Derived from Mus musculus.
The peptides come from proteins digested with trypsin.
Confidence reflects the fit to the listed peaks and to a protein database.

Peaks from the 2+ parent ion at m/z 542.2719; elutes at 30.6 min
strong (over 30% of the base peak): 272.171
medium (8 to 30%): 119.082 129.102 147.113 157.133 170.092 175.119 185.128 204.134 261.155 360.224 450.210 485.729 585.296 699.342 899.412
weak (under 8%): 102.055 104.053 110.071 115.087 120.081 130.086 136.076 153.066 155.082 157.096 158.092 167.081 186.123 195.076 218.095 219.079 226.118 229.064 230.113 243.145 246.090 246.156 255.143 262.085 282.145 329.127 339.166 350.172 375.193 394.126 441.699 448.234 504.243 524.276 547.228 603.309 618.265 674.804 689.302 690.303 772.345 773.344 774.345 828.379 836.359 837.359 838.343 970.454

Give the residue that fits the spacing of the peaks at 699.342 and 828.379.
Observed 129.037, residue mass 129.043, matched to glutamate (E).

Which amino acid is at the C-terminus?
R (arginine).

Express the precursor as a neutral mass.
Neutral mass = 2 × (m/z − 1.00728) = 1082.529 Da.

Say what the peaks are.
175.119 [y1 +R]; 448.234 [y3 +C[+57.0215]L]; 585.296 [y4 +H]; 699.342 [y5 +N]; 350.172 [y5++]; 828.379 [y6 +E]; 899.412 [y7 +A]; 450.210 [y7++]; 970.454 [y8 +A]; 485.729 [y8++]; 185.128 [b2 +LA]; 158.092 [y1-NH3]; 441.699 [y7-NH3++]; 157.133 [a2]; 102.055 [imm E]; 110.071 [imm H]

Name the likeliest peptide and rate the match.
LAAENHC[+57.0215]LR [confident, 99%]